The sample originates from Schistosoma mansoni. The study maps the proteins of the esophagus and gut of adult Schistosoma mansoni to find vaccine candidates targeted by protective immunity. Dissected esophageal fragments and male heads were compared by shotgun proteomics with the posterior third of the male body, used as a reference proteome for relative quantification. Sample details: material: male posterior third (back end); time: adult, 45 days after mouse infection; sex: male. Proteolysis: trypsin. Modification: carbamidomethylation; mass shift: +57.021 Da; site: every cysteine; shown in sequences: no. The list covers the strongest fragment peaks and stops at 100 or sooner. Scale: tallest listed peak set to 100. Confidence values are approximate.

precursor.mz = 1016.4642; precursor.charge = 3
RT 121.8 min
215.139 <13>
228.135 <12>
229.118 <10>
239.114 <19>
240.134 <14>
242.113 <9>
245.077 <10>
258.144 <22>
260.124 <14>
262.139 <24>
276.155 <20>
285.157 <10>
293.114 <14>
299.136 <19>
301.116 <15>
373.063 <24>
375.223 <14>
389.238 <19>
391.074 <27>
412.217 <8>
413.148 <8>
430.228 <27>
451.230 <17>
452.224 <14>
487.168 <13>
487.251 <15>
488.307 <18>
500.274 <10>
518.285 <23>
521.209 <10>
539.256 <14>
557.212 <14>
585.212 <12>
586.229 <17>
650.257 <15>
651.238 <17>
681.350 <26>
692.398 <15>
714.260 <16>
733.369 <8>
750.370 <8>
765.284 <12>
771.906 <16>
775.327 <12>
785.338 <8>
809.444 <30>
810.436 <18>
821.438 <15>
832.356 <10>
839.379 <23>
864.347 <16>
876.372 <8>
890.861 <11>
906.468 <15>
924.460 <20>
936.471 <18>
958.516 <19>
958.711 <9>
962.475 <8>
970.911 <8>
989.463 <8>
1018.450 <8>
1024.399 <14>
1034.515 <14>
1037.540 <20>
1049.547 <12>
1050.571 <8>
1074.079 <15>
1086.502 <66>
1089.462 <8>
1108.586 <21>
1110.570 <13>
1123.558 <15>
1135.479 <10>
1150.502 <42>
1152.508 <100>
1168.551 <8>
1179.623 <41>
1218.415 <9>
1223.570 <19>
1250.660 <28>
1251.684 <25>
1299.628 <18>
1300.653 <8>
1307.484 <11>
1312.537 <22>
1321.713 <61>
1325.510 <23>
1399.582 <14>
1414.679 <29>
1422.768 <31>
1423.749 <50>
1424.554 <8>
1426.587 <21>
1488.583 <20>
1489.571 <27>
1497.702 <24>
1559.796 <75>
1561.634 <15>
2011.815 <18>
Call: NADM(+15.99)HEDMQETAVHTAAAALDKYEIEK
Estimated probability: 0.98
Modified residues: oxidation on M4
Molecular formula: C127H199N35O48S2
Theoretical neutral mass: 3046.3648 Da
Precursor error: +2.0 ppm
Intensity explained: 36%
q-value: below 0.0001
Protein: Probable dynein light chain (Q94748)
Protein positions: 10-36
Observed mass: 3046.371 Da
What each peak is:
258.144  y2-H2O+
276.155  y2+
285.157  AAAA internal
293.114  b5++
301.116  b3+
389.238  y3+
500.274  y4-H2O+
518.285  y4+
521.209  b5-CH4SO+
585.212  b5+
650.257  b6-CH4SO+
681.350  y5+
714.260  b6+
765.284  b7-CH4SO+
771.906  y14-NH3++
809.444  y6+
821.438  y15-NH3++
890.861  b16-NH3++
906.468  y7-H2O+
924.460  y7+
1037.540  y8+
1108.586  y9+
1179.623  y10+
1223.570  y22-NH3++
1250.660  y11+
1321.713  y12+
1325.510  b12-CH4SO+
1422.768  y13+
1488.583  b13+
1559.796  y14+
1561.634  b14-CH4SO+